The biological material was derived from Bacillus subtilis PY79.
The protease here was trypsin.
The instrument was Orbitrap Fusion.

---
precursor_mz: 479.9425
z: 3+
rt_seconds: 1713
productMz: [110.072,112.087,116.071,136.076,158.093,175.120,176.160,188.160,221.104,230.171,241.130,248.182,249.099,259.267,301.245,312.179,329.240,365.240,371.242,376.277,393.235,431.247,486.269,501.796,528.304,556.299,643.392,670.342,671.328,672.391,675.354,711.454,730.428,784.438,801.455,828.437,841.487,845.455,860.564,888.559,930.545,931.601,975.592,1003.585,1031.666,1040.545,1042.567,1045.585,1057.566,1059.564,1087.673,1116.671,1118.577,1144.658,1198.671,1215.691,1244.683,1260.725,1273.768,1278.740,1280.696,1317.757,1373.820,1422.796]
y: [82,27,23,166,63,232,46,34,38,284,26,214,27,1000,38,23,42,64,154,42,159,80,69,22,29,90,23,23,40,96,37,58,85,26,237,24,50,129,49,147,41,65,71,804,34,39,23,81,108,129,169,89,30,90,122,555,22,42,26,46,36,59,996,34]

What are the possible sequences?
[TMT6plex]-VSK[TMT6plex]DDIM[Oxidation]R
Assignment confidence: confident
Not ruled out: none

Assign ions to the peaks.
* 1003.59 = b5
* 230.17 = whole tag
* 175.12 = y1
* 371.24 = y3-CH4SO
* 888.56 = b4
* 1116.67 = b6
* 1045.59 = y7-CH4SO
* 975.59 = a5
* 486.27 = y4-CH4SO
* 158.09 = y1-NH3
* 860.56 = a4
* 329.24 = b1
* 301.25 = a1
* 112.09 = immonium R-NH3

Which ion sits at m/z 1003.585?
The peak at m/z 1003.585 belongs to b5, i.e. the first 5 residues (VSKDD), charge 1+.

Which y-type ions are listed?
y1.

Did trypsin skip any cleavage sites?
The sequence shows 1: after K3.